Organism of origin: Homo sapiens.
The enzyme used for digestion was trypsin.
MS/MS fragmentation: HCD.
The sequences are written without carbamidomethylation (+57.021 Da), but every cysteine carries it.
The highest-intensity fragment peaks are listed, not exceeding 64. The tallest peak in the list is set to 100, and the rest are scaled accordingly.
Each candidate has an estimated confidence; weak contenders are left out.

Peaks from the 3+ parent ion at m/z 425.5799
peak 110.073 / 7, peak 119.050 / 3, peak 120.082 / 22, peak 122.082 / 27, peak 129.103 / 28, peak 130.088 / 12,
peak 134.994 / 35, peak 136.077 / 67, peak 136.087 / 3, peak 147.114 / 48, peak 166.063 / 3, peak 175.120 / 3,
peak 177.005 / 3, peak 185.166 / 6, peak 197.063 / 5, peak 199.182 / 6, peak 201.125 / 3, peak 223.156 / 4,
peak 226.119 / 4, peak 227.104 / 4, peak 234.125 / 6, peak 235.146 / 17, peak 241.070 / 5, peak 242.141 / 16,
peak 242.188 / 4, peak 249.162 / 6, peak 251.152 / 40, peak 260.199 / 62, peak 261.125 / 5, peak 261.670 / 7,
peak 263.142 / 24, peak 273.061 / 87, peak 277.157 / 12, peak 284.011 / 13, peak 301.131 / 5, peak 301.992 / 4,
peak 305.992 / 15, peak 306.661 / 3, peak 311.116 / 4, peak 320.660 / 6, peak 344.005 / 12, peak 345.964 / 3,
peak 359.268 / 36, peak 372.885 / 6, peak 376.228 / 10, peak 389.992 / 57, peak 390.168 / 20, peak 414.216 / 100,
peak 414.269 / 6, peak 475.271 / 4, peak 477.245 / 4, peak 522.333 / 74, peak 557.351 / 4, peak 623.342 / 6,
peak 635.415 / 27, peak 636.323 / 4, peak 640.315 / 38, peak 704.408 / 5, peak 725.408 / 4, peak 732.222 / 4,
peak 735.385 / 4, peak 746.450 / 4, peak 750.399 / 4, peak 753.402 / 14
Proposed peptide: LHYPELYVLK
Posterior probability: 99%
Modifications: none
Formula: C63H95N13O15
Monoisotopic mass: 1273.7071 Da
Source protein: M-phase inducer phosphatase 1 (CDC25A, P30304)
Ion assignments: {"H immonium": 110.07, "y1-H2O+": 129.10, "y1-NH3+": 130.09, "Y immonium": 136.08, "y1+": 147.11, "a2+": 223.16, "int(PE)": 227.10, "int(YV-CO)": 235.15, "y2-H2O+": 242.19, "int(LY-CO)": 249.16, "b2+": 251.15, "y2+": 260.20, "int(YP)": 261.13, "y4++": 261.67, "int(YV)": 263.14, "int(LY)": 277.16, "int(HY)": 301.13, "b5++": 320.66, "y3+": 359.27, "int(LYV)": 376.23, "int(YPE)": 390.17, "b3+": 414.22, "y4+": 522.33, "y5+": 635.42, "b5+": 640.32, "b6-H2O+": 735.39, "y6-H2O+": 746.45, "b6+": 753.40}